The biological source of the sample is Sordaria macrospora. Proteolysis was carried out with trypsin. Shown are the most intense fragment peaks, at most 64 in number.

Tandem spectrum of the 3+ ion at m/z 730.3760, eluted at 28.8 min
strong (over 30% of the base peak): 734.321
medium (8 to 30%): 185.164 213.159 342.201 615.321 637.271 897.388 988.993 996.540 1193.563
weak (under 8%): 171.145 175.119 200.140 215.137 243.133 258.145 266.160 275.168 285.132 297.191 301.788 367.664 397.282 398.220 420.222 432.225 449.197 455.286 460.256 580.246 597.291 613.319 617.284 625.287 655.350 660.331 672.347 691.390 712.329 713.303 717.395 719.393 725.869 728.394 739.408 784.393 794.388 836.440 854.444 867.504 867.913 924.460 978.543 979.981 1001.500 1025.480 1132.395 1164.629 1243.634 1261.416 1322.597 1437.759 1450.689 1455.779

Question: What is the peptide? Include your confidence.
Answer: VIELFHKEPAKYPGC[+57.0215]SGTR, 0.99

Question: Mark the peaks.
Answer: y1 (175.119) | a2 (185.164) | int. AK (200.140) | b2 (213.159) | int. IE-CO (215.137) | int. IE (243.133) | int. KE (258.145) | int. HK (266.160) | int. FH (285.132) | int. PAK (297.191) | b3 (342.201) | y7++ (367.664) | y4 (420.222) | y8++ (449.197) | b4 (455.286) | int. PAKY (460.256) | y5 (580.246) | y11++ (597.291) | y6 (637.271) | b12-H2O++ (719.393) | y13++ (725.869) | b12++ (728.394) | y7 (734.321) | b6 (739.408) | y14++ (794.388) | b7 (867.504) | y15++ (867.913) | y8 (897.388) | y16++ (924.460) | b8-H2O (978.543) | y17-H2O++ (979.981) | y17++ (988.993) | b8 (996.540) | y9 (1025.480) | b10 (1164.629) | y11 (1193.563) | y12 (1322.597) | b12-H2O (1437.759) | y13 (1450.689) | b12 (1455.779)